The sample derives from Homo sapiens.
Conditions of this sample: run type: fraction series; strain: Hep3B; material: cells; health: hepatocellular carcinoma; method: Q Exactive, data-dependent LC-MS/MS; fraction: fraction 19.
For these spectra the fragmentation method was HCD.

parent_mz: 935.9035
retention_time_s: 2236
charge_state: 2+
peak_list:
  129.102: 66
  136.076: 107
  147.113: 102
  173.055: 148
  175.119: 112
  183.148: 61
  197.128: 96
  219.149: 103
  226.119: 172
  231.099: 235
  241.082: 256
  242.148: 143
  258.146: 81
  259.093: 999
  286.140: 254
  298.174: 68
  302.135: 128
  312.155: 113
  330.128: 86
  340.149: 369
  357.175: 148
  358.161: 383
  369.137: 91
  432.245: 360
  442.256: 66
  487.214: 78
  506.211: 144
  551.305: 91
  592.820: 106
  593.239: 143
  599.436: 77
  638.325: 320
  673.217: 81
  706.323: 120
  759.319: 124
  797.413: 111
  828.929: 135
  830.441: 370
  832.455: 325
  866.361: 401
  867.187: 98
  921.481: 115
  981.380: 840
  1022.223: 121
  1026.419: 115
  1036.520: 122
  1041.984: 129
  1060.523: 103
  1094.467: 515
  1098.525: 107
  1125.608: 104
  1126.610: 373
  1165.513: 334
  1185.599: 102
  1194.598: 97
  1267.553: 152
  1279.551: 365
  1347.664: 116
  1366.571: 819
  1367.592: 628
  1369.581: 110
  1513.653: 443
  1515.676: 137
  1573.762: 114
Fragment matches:
mz,ion
129.102,y1-H2O
147.113,y1
231.099,a2
241.082,b2-H2O
259.093,b2
340.149,b3-H2O
358.161,b3
487.214,b4-H2O
506.211,y4
593.239,y5
706.323,y6
759.319,b7-H2O
866.361,y7
981.380,y8
1094.467,y9
1165.513,y10
1279.551,y11
1366.571,y12
1513.653,y13
Peptide candidates:
* EEVFSNAIDC[+57.0215]LSDEDK - 99%
Formula: C77H119N19O33S; Monoisotopic mass: 1869.7938 Da; Precursor mass error: -0.7 ppm; Intensity explained: 50%; Cleavages seen: 12 of 15; Source protein: Exosome RNA helicase MTR4 (MTREX, P42285); Residues: 421-436